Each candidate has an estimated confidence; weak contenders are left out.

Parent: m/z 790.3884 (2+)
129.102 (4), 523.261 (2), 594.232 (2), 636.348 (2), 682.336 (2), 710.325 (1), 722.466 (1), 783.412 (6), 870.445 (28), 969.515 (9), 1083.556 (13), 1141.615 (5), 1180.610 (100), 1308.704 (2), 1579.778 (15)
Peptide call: (pyro)-QC(cam)KPNVSFLNFSR
P(correct): 0.99
Modifications: cyclisation to pyroglutamate on the N-terminus and carbamidomethylation on C2 | Elemental formula: C70H106N20O20S | Mass error: +0.6 ppm | Matched intensity: 87% | Bonds covered: 8 of 12 | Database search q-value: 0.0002 | Observed mass: 1578.762 Da | Residues whose order the peaks leave open: Q1-C2, N10-R13
Ions assigned: y4 at 523.261, b5-NH3 at 594.232, y5 at 636.348, a6 at 682.336, b6 at 710.325, y6 at 783.412, y7 at 870.445, y8 at 969.515, y9 at 1083.556, y10 at 1180.610, y11 at 1308.704

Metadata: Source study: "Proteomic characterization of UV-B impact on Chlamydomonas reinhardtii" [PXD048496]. The biological source of the sample is Chlamydomonas reinhardtii. Cells disrupted with glass beads; membrane-enriched pellet solubilized in SDS/Laemmli, stacked in NuPAGE gel, in-gel trypsin digestion; nanoLC-MS/MS on a C18 column with 120-min gradient, Q Exactive HF, label-free. Sample conditions: material: cells, membrane-enriched pellet; treatment: UV-B; time: 16 h; medium: High Salt Medium. The peptides result from digestion with trypsin. Note that the instrument was Q Exactive HF.